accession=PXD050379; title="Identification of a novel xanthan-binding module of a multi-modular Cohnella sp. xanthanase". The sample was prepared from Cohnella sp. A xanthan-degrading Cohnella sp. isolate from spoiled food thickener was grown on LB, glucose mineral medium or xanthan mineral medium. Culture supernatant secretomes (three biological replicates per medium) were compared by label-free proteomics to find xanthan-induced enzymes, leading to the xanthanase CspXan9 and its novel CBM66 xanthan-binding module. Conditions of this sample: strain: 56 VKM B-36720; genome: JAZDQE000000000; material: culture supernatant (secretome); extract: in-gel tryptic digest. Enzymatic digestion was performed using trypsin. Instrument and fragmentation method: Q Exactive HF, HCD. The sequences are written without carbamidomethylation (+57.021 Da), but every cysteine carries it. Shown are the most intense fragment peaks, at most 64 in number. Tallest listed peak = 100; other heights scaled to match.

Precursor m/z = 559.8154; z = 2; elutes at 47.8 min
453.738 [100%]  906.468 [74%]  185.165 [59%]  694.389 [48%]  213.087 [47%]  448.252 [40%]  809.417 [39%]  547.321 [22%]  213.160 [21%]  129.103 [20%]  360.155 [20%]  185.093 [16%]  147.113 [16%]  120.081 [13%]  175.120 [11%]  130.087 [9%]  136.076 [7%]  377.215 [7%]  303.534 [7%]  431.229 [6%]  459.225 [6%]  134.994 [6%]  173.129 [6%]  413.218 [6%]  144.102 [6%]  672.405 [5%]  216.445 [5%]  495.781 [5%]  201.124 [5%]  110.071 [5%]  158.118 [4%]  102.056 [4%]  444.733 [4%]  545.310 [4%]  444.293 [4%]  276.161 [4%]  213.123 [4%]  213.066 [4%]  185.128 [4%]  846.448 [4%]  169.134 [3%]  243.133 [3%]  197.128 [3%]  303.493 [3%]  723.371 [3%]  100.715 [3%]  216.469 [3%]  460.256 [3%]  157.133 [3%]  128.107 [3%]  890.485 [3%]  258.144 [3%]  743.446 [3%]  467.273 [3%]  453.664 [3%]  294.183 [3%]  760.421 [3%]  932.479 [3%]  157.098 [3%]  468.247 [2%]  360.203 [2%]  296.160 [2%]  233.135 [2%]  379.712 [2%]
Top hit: LVPDFVATTR [near certain, 99%]
Modifications: none
Chemical formula: C51H83N13O15
Calculated monoisotopic mass: 1117.6132 Da
Mass error: +2.8 ppm
Explained intensity: 72%
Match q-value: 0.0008
Protein match: Nucleoside-diphosphate-sugar epimerase (DFP98_12739, A0A3D9IMM2)
Residues: 284-293
Stretches of unproven order: L1-V2
Peak assignments:
453.738 [100%] [y8++]  906.468 [74%] [y8]  185.165 [59%] [a2]  694.389 [48%] [y6]  213.087 [47%] [internal PD]  448.252 [40%] [y4]  809.417 [39%] [y7]  547.321 [22%] [y5]  213.160 [21%] [b2]  129.103 [20%] [unknown]  360.155 [20%] [internal PDF]  185.093 [16%] [internal PD-CO]  147.113 [16%] [unknown]  120.081 [13%] [imm. F]  175.120 [11%] [y1]  130.087 [9%] [unknown]  136.076 [7%] [unknown]  377.215 [7%] [y3]  303.534 [7%] [unknown]  431.229 [6%] [y4-NH3]  459.225 [6%] [internal VPDF]  134.994 [6%] [unknown]  173.129 [6%] [unknown]  413.218 [6%] [unknown]  144.102 [6%] [unknown]  672.405 [5%] [unknown]  216.445 [5%] [unknown]  495.781 [5%] [unknown]  201.124 [5%] [unknown]  110.071 [5%] [unknown]  158.118 [4%] [unknown]  102.056 [4%] [unknown]  444.733 [4%] [y8-H2O++]  545.310 [4%] [unknown]  444.293 [4%] [unknown]  276.161 [4%] [unknown]  213.123 [4%] [unknown]  213.066 [4%] [unknown]  185.128 [4%] [unknown]  846.448 [4%] [unknown]  169.134 [3%] [internal VP-CO]  243.133 [3%] [unknown]  197.128 [3%] [internal VP]  303.493 [3%] [unknown]  723.371 [3%] [unknown]  100.715 [3%] [unknown]  216.469 [3%] [unknown]  460.256 [3%] [unknown]  157.133 [3%] [unknown]  128.107 [3%] [unknown]  890.485 [3%] [unknown]  258.144 [3%] [unknown]  743.446 [3%] [unknown]  467.273 [3%] [unknown]  453.664 [3%] [unknown]  294.183 [3%] [unknown]  760.421 [3%] [unknown]  932.479 [3%] [unknown]  157.098 [3%] [unknown]  468.247 [2%] [unknown]  360.203 [2%] [unknown]  296.160 [2%] [unknown]  233.135 [2%] [unknown]  379.712 [2%] [unknown]